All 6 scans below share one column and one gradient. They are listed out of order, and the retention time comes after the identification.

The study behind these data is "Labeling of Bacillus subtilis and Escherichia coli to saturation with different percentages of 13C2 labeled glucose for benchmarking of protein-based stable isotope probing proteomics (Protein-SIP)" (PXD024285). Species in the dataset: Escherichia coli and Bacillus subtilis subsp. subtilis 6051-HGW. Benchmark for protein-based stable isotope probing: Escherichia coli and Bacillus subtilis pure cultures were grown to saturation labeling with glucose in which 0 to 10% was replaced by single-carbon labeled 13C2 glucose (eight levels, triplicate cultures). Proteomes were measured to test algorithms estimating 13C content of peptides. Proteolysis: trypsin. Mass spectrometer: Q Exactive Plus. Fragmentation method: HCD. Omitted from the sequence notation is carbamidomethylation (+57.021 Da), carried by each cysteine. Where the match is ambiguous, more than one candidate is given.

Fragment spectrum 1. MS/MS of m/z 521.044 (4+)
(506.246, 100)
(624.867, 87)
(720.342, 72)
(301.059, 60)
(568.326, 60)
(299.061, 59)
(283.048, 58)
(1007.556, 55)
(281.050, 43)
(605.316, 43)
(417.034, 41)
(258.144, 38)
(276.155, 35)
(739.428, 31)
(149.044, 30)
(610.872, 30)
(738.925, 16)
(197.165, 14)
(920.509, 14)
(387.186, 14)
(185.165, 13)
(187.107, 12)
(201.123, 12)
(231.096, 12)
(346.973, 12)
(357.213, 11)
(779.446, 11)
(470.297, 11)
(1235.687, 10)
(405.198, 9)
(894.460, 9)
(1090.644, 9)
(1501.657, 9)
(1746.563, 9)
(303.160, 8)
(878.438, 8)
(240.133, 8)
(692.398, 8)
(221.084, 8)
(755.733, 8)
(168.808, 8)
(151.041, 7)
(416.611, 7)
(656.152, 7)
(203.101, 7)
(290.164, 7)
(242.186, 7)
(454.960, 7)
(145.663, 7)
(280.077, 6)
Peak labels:
| m/z | ion |
|---|---|
| 276.155 | y2 +EK |
| 405.198 | y3 +E |
| 203.101 | y3 2+ |
| 506.246 | y4 +T |
| 605.316 | y5 +V |
| 303.160 | y5 2+ |
| 720.342 | y6 +D |
| 242.186 | b2 +KI |
| 357.213 | b3 +D |
| 470.297 | b4 +I |
| 568.326 | b10 2+ |
| 624.867 | b11 2+ +L |
| 738.925 | b13 2+ +LD |
| 258.144 | y2-H2O |
| 387.186 | y3-H2O |
| 779.446 | b14-H2O 2+ |
| 201.123 | IS internal |
| 231.096 | TE internal |
Top candidate: KIDISPPRVELLDVTEEK [high, 99%]
Eluted at 79.9 min

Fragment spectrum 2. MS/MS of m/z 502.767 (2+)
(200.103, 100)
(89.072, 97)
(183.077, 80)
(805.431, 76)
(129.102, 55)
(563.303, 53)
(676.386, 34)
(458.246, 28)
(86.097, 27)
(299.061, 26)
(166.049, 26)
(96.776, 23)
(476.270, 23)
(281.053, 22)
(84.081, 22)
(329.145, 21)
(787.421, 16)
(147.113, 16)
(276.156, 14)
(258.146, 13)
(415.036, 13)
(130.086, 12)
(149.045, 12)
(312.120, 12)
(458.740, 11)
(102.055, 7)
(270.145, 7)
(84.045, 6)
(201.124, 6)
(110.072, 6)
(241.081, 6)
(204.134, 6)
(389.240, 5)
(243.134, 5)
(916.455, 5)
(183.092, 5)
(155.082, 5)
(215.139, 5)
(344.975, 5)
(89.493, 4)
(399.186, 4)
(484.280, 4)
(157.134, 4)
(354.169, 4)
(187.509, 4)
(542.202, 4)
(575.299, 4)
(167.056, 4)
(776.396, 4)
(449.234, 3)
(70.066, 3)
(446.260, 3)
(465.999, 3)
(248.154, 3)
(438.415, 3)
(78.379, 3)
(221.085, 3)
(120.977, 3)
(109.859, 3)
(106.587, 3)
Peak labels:
| m/z | ion |
|---|---|
| 147.113 | y1 +K |
| 276.156 | y2 +E |
| 389.240 | y3 +L |
| 476.270 | y4 +S |
| 563.303 | y5 +S |
| 676.386 | y6 +L |
| 805.431 | y7 +E |
| 200.103 | b2 +AQ |
| 329.145 | b3 +E |
| 129.102 | y1-H2O |
| 130.086 | y1-NH3 |
| 258.146 | y2-H2O |
| 787.421 | y7-H2O |
| 916.455 | y8-NH3 |
| 458.246 | y8-H2O 2+ |
| 458.740 | y8-NH3 2+ |
| 183.077 | b2-NH3 |
| 312.120 | b3-NH3 |
| 201.124 | LS internal |
| 215.139 | EL-CO internal |
| 243.134 | EL internal |
| 84.045 | imm(E-H2O) |
| 84.081 | imm(K-NH3) |
| 86.097 | imm(L/I) |
| 102.055 | imm(E) |
Top candidate: AQELSSLEK [high, 99%]
Eluted at 46.4 min

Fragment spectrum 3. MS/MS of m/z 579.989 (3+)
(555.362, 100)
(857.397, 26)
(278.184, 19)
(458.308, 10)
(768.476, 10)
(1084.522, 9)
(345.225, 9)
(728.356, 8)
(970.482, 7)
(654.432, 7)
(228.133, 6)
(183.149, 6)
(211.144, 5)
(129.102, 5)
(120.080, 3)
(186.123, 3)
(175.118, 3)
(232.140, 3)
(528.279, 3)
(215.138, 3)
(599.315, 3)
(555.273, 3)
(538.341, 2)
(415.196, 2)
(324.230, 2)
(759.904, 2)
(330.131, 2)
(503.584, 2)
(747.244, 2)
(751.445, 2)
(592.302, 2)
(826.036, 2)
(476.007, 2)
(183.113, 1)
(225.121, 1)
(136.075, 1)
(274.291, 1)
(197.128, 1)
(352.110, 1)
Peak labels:
| m/z | ion |
|---|---|
| 175.118 | y1 +R |
| 232.140 | y2 +G |
| 345.225 | y3 +L |
| 458.308 | y4 +L |
| 555.362 | y5 +P |
| 278.184 | y5 2+ |
| 654.432 | y6 +V |
| 768.476 | y7 +N |
| 415.196 | b5 |
| 528.279 | b6 +L |
| 599.315 | b7 +A |
| 728.356 | b8 +E |
| 857.397 | b9 +E |
| 970.482 | b10 +L |
| 1084.522 | b11 +N |
| 592.302 | b12 2+ +V |
| 538.341 | y5-NH3 |
| 751.445 | y7-NH3 |
| 183.149 | PL-CO internal |
| 197.128 | VP internal |
| 211.144 | PL internal |
| 228.133 | LN internal |
| 324.230 | PLL internal |
| 330.131 | AEE internal |
Top candidate: GGGDKLAEELNVPLLGR [high, 99%]
Eluted at 86.5 min

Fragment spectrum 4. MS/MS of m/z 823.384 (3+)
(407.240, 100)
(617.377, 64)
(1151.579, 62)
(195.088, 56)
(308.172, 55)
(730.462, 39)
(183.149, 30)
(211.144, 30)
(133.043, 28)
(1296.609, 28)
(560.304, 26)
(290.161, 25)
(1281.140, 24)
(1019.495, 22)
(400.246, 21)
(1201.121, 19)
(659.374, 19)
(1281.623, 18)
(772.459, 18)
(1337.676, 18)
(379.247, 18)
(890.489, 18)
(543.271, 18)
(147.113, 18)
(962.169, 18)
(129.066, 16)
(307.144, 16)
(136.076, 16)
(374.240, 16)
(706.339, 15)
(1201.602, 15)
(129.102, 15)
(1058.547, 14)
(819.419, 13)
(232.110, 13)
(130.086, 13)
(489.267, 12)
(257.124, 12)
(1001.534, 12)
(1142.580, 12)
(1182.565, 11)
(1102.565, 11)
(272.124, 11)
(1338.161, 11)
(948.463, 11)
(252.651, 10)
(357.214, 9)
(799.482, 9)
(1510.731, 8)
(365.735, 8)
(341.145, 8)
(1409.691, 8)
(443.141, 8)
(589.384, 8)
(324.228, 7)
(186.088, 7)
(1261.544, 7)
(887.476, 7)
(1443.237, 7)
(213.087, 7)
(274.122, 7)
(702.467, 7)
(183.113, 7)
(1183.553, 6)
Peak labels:
| m/z | ion |
|---|---|
| 147.113 | y1 +K |
| 307.144 | y2 +C |
| 543.271 | y4 +HV |
| 706.339 | y5 +Y |
| 819.419 | y6 +L |
| 948.463 | y7 +E |
| 1019.495 | y8 +A |
| 1182.565 | y9 +Y |
| 1296.609 | y10 +N |
| 1409.691 | y11 +I |
| 1510.731 | y12 +T |
| 129.066 | b2 +AG |
| 257.124 | b3 +Q |
| 129.102 | y1-H2O |
| 130.086 | y1-NH3 |
| 341.145 | b4-NH3 |
| 133.043 | imm(C(cam)) |
| 136.076 | imm(Y) |
Top candidate: AGQTDDLEQTINYAELYHVCK [high, 99%]
Looks chimeric with: HGIVPIICVGETLEEREAGKTNDLVADQVK, charge 4, m/z 823.43; its peaks: b2 195.088, b3 308.172, y3 374.240, b4 407.240, y4 489.267, y5 560.304, b6 617.377, y6 659.374, b7 730.462, y7 772.459, b8 890.489, y9 1001.534
Eluted at 84.6 min

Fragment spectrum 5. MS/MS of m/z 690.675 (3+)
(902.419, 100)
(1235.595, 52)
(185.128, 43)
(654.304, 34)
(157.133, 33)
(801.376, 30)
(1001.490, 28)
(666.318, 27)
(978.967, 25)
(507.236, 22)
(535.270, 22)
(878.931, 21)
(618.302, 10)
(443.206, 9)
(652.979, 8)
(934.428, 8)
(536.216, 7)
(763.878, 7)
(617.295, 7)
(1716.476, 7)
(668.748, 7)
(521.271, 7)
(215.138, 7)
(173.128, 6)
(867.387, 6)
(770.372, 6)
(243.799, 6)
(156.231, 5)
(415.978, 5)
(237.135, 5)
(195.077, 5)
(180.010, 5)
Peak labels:
| m/z | ion |
|---|---|
| 507.236 | y5 |
| 654.304 | y6 +F |
| 801.376 | y7 +F |
| 902.419 | y8 +T |
| 1001.490 | y9 +V |
| 1235.595 | y11 +PH |
| 618.302 | y11 2+ |
| 763.878 | y13 2+ +KY |
| 878.931 | y15 2+ +TE |
| 978.967 | y17 2+ +AE |
| 652.979 | y17 3+ |
| 185.128 | b2 +IA |
| 535.270 | b9 2+ |
| 443.206 | y8-NH3 2+ |
| 157.133 | a2 |
| 237.135 | HV internal |
Top candidate: IAETEKYPHVTFFMSGGR [high, 99%]
Eluted at 70.3 min

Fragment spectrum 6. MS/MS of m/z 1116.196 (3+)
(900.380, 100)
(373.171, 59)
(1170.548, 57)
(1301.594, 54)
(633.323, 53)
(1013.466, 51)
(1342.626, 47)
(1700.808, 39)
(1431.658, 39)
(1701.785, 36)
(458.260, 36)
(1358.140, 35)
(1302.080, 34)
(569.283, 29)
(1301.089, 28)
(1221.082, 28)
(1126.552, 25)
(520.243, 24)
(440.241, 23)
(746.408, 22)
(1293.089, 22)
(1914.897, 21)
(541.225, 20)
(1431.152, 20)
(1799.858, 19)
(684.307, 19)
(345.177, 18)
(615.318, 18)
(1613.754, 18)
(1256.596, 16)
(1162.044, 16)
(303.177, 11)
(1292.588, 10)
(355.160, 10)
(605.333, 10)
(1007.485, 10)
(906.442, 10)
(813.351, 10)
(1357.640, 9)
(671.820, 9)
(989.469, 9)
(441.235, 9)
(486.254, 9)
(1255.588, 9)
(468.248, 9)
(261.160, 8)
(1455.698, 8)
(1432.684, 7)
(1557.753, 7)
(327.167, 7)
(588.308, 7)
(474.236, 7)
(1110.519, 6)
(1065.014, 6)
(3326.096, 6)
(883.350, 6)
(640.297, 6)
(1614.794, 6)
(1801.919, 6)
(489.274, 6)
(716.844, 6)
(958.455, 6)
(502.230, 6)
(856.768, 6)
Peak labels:
| m/z | ion |
|---|---|
| 303.177 | y2 +QR |
| 440.241 | y3 +H |
| 569.283 | y4 +E |
| 684.307 | y5 +D |
| 813.351 | y6 +E |
| 900.380 | y7 +S |
| 1013.466 | y8 +I |
| 1126.552 | y9 +L |
| 1255.588 | y10 +E |
| 1342.626 | y11 +S |
| 671.820 | y11 2+ |
| 1455.698 | y12 +I |
| 1613.754 | y14 +GT |
| 1700.808 | y15 +S |
| 1799.858 | y16 +V |
| 1914.897 | y17 +D |
| 1170.548 | y21 2+ |
| 1221.082 | y22 2+ +T |
| 1301.089 | y23 2+ +C |
| 1357.640 | y24 2+ +L |
| 1431.152 | y25 2+ +F |
| 373.171 | b4 |
| 486.254 | b5 +I |
| 633.323 | b6 +F |
| 746.408 | b7 +L |
| 906.442 | b8 +C |
| 1007.485 | b9 +T |
| 1432.684 | b13 |
| 883.350 | y7-NH3 |
| 1162.044 | y21-NH3 2+ |
| 1292.588 | y23-NH3 2+ |
| 355.160 | b4-H2O |
| 468.248 | b5-H2O |
| 615.318 | b6-H2O |
| 989.469 | b9-H2O |
| 345.177 | a4 |
| 458.260 | a5 |
| 605.333 | a6 |
| 1110.519 | precursor-NH3 3+ |
| 261.160 | IF internal |
| 489.274 | DIFL internal |
| 541.225 | PDNVD internal |
| 640.297 | PDNVDV internal |
| 1293.089 | y23-NH3 2+ iso1 |
| 1301.594 | y23 2+ iso1 |
| 1431.658 | y25 2+ iso1 |
Top candidate: IGSDIFLCTPDNVDVSGTISELISEDEHQR [high, 99%]
Eluted at 115.3 min